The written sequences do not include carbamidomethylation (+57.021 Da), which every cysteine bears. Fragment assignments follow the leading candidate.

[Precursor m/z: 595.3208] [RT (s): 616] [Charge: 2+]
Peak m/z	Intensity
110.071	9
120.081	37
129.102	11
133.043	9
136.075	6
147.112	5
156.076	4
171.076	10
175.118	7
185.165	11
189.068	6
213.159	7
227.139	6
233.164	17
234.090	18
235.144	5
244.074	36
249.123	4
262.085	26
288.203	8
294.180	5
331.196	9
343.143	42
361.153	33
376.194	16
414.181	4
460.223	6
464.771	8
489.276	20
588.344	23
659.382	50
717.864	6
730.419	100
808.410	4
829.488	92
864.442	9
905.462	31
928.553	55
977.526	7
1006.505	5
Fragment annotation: 175.118: y1 +R | 376.194: y4 +GSG | 489.276: y5 +L | 588.344: y6 +V | 659.382: y7 +A | 730.419: y8 +A | 829.488: y9 +V | 928.553: y10 +V | 262.085: b2 +CT | 361.153: b3 +V | 460.223: b4 +V | 244.074: b2-H2O | 343.143: b3-H2O | 133.043: a1 | 234.090: a2 | 185.165: internal-VL-CO | 213.159: internal-VL
Peptide: CTVVAAVLGSGR (very high)
Share of listed intensity explained: 72% | Backbone bonds with an ion: 8 of 11 | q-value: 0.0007 | Observed mass: 1188.627 Da

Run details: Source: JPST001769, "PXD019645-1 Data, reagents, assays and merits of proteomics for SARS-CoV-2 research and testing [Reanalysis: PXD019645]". Protease for the digest: trypsin. The data come from Orbitrap Fusion Lumos.